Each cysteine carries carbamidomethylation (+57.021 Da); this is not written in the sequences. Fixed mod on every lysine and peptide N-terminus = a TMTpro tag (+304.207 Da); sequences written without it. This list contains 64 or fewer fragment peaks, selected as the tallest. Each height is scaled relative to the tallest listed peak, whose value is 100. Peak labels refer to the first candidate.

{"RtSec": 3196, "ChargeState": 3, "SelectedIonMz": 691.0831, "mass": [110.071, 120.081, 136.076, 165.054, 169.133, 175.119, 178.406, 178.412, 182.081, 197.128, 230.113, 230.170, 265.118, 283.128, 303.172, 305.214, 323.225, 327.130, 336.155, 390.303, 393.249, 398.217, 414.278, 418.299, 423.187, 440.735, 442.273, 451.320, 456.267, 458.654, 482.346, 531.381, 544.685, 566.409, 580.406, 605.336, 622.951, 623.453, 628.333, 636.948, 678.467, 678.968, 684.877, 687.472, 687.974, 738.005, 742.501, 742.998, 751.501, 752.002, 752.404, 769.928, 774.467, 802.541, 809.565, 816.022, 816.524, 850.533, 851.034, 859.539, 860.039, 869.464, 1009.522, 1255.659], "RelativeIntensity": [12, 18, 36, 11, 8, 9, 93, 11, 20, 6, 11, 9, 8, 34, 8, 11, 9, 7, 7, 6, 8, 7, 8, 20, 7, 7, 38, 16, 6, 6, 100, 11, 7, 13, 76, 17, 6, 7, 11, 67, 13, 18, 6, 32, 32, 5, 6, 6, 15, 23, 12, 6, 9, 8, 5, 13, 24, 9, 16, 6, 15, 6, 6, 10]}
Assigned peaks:
mz,ion
182.081,y1
283.128,y2
418.299,b1
531.381,b2
482.346,b3²⁺
580.406,b5²⁺
636.948,b6²⁺
687.472,b7²⁺
751.501,b8²⁺
816.022,b9²⁺
859.539,b10²⁺
265.118,y2-H2O
336.155,y3-H2O
423.187,y4-H2O
678.467,b7-H2O²⁺
742.501,b8-H2O²⁺
850.533,b10-H2O²⁺
390.303,a1
169.133,int. PV-CO
197.128,int. PV
230.113,int. TQ
136.076,Y immonium
305.214,whole tag
678.968,b7-H2O²⁺ iso1
687.974,b7²⁺ iso1
742.998,b8-H2O²⁺ iso1
752.002,b8²⁺ iso1
816.524,b9²⁺ iso1
851.034,b10-H2O²⁺ iso1
Rank 1: IIKPVLTQESATY, near certain, 99%
Elemental formula: C83[13C]14H161N17[15N]4O27 | Calculated mass: 2070.2222 Da | Mass error: +2.5 ppm | Bonds covered: 11 of 12 | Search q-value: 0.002 | Source protein: DNA replication licensing factor MCM3 (MCM3, P25205) | Residues: 577-589 | Species: Homo sapiens | Neutral mass: 2070.227 Da | Cleavage: one end was not made by the enzyme | Stretches of unproven order: P4-V5

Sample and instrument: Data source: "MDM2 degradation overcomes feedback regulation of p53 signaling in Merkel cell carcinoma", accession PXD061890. Species sampled: Homo sapiens. The protein sample was treated with trypsin for digestion. For these measurements the instrument was Orbitrap Fusion Lumos and fragmentation was done by HCD.